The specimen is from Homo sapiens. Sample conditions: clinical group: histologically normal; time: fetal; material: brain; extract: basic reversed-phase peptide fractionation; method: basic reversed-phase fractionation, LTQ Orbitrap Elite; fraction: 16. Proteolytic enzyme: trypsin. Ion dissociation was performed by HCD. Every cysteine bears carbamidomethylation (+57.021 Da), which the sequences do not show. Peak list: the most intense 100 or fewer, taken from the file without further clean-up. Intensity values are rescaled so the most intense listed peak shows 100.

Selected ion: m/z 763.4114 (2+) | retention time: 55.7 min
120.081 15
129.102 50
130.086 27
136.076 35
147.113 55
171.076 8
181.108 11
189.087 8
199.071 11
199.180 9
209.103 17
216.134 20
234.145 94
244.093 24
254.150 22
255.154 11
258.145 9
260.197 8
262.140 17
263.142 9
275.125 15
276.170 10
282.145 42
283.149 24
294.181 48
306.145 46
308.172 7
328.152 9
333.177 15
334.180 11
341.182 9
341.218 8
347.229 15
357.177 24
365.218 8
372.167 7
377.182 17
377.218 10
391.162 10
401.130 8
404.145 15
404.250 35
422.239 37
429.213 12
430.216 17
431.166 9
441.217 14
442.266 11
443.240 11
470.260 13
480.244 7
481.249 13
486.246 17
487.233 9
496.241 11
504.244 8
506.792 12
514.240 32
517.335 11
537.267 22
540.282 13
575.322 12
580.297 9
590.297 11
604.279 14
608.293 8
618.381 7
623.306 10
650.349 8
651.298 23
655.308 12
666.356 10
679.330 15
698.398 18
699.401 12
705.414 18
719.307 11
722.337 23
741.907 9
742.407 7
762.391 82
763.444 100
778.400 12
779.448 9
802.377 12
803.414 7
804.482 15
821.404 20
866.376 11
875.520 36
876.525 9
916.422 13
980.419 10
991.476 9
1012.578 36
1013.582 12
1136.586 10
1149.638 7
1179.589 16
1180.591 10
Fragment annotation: 234.145 = y(2); 147.113 = y(1); 129.102 = y(1)-H2O; 306.145 = b(2); 875.520 = y(9); 1012.578 = y(10); 404.250 = y(4); 136.076 = Y immonium; 514.240 = b(4); 130.086 = y(1)-NH3; 722.337 = b(6); 651.298 = b(5); 821.404 = b(7); 216.134 = y(2)-H2O; 705.414 = y(7); 209.103 = internal-AH; 377.182 = b(3); 486.246 = a(4); 1179.589 = b(11); 275.125 = internal-HH; 804.482 = y(8); 347.229 = y(3); 575.322 = y(11) 2+; 506.792 = y(10) 2+; 1013.582 = y(10) iso1; 590.297 = b(11) 2+; 496.241 = b(9)-H2O 2+; 517.335 = y(5); 181.108 = internal-AH-CO; 623.306 = a(5); 1180.591 = b(11) iso1; 258.145 = internal-AVS; 991.476 = b(9)-H2O; 876.525 = y(9) iso1; 171.076 = internal-ST-H2O; 189.087 = internal-ST; 372.167 = internal-YAH; 1149.638 = y(11); 308.172 = internal-HAV; 618.381 = y(6)
Interpretation: [Carbamyl]-VYAHHAVSTLGISK
Reliability: very high
Modified residues: carbamylation on the N-terminus
Formula: C68H108N20O20
Precursor mass error: +2.2 ppm
Intensity explained: 46%
Cleavages seen: 12 of 13
Protein match: Inactive hydroxysteroid dehydrogenase-like protein 1 (HSDL1, Q3SXM5)
Residues: 274-287
Organism: Homo sapiens
Measured neutral mass: 1524.808 Da
Order taken from the database: V1-Y2